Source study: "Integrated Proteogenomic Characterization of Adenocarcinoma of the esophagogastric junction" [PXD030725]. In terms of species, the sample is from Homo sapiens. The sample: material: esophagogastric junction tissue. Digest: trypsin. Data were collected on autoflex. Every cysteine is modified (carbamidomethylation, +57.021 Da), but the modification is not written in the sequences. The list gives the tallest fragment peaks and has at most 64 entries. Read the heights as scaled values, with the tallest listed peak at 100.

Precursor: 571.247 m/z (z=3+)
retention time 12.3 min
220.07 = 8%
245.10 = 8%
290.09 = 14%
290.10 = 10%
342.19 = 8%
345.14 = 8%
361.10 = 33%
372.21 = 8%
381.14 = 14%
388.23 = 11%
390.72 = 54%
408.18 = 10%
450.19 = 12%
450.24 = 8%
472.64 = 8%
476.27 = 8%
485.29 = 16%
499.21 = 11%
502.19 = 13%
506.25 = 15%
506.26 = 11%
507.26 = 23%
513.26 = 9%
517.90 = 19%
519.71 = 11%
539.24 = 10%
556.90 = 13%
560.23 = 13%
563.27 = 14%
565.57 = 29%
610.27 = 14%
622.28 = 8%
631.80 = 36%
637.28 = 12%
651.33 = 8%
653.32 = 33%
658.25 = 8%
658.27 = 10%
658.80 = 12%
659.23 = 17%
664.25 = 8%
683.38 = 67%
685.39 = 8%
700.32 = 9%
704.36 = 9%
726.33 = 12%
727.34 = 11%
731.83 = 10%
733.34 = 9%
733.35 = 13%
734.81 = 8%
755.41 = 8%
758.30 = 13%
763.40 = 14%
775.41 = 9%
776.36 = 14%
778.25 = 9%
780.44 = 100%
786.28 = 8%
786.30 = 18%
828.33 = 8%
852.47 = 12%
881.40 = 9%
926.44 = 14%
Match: CSMAHAQLCFHGHR (99%)
PTMs: only the fixed ones; Theoretical neutral mass: 1710.7290 Da; Intensity explained: 28%; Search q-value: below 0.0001; Protein: C-Jun-amino-terminal kinase-interacting protein 4 (SPAG9, O60271); Species: Homo sapiens; Neutral mass: 1710.719 Da; Order taken from the database: S2-A4, H11-R14
Identified fragments:
506.26  y4
653.32  y5
926.44  y7
563.27  y9^2
631.80  y10^2
776.36  y13^2
517.90  y13^3
658.25  b6
786.30  b7
450.19  b8^2
658.80  y11-17^2
361.10  b3-18
220.07  a2
758.30  a7
565.57  prec-17^3